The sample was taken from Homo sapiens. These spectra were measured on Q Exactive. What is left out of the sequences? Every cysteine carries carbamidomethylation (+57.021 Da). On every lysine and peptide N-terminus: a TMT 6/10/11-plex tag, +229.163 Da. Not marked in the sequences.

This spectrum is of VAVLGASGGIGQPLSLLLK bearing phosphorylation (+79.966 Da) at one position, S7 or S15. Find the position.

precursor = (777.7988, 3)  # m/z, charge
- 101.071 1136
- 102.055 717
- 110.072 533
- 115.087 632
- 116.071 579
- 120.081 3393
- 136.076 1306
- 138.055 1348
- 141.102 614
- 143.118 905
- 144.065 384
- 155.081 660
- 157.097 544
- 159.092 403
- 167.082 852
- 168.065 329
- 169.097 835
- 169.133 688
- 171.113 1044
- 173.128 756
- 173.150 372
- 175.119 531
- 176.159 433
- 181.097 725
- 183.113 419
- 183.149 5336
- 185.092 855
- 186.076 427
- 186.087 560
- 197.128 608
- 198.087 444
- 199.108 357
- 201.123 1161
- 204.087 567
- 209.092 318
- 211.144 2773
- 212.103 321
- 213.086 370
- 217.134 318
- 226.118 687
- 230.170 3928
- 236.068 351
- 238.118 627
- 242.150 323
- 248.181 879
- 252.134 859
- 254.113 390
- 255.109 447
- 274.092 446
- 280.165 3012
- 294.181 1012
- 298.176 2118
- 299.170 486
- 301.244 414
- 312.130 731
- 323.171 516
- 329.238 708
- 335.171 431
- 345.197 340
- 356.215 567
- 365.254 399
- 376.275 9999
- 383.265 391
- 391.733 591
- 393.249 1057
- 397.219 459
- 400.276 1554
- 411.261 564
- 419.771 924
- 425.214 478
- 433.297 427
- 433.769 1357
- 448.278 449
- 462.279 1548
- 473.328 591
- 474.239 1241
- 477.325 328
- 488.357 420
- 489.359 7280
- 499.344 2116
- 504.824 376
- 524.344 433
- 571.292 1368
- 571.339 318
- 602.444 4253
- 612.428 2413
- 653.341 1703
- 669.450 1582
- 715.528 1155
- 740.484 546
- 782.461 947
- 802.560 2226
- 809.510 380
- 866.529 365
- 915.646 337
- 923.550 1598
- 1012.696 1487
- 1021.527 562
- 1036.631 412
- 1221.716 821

Modification at S7 explains y(5) at 802.560, y(7) at 1012.696 and b(9) at 1021.527; modification at S15 does not. The location is S7: VAVLGAS[+79.9663]GGIGQPLSLLLK.

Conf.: near certain
Fragment ions:
101.071 → Imm-Q
230.170 → whole tag
242.150 → LGA internal
280.165 → PLS-H2O internal
298.176 → PLS internal
299.170 → IGQ internal
301.244 → a(1)
329.238 → b(1)
376.275 → y(1)
400.276 → b(2)
411.261 → PLSL internal
489.359 → y(2)
499.344 → b(3)
524.344 → PLSLL internal
602.444 → y(3)
612.428 → b(4)
669.450 → b(5)
715.528 → y(4)
740.484 → b(6)
802.560 → y(5)
809.510 → b(7)-H3PO4
866.529 → b(8)-H3PO4
915.646 → y(6)
923.550 → b(9)-H3PO4
1012.696 → y(7)
1021.527 → b(9)
1036.631 → b(10)-H3PO4
1221.716 → b(12)-H3PO4